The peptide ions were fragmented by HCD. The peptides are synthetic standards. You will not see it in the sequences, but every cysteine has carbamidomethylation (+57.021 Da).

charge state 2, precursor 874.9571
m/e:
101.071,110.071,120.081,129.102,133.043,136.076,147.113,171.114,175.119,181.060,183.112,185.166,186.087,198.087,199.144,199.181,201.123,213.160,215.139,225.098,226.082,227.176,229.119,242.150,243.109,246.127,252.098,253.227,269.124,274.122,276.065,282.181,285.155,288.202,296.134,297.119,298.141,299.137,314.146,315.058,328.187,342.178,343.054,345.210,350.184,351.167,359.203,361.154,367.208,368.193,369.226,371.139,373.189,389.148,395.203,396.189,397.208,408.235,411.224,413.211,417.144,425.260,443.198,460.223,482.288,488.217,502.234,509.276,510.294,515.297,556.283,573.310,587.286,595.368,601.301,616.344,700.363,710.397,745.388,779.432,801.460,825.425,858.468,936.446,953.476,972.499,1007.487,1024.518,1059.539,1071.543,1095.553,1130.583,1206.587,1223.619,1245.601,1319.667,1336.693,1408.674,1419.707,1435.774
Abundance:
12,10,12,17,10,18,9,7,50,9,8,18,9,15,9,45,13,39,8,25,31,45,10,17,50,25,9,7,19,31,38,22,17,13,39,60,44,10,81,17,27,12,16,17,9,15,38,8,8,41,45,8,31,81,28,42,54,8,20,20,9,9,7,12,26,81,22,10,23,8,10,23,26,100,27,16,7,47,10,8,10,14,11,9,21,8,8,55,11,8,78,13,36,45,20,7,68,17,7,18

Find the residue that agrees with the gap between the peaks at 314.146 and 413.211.
With a residue mass of 99.068, valine (V) matches the gap of 99.065.

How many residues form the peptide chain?
16 amino acid residues.

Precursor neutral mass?
The value is 1747.900 Da, the product of (m/z − 1.00728) and 2.

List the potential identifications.
QNAVLQAAQDDLGHLR
Assignment confidence: 0.99

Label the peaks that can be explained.
595.368: y5, 314.146: b3, 1095.553: y10, 1336.693: y12, 297.119: b3-NH3, 1024.518: y9, 243.109: b2, 175.119: y1, 710.397: y6, 1223.619: y11, 396.189: b4-NH3, 296.134: b3-H2O, 213.160: VL internal, 1206.587: y11-NH3, 226.082: b2-NH3, 395.203: b4-H2O, 482.288: y4, 225.098: b2-H2O, 953.476: y8, 413.211: b4, 185.166: VL-CO internal, 1435.774: y13, 285.155: NAV internal, 242.150: LQ internal, 825.425: y7, 201.123: DL-CO internal, 288.202: y2, 101.071: a1, 110.071: H immonium, 509.276: b5-NH3, 229.119: DL internal, 745.388: y14-NH3 2+, 425.260: y3, 186.087: NA internal, 936.446: y8-NH3, 1007.487: y9-NH3, 408.235: y3-NH3, 1319.667: y12-NH3, 171.114: AV internal

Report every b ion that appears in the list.
b2, b3 and b4.

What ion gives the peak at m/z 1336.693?
The signal at m/z 1336.693 is annotated y12: the last 12 residues (LQAAQDDLGHLR), charge 1+.

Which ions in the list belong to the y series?
y1, y2, y3, y4, y5, y6, y7, y8, y9, y10, y11, y12 and y13.

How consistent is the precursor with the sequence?
Compared with the calculated m/z (874.9555), the error amounts to +1.8 ppm.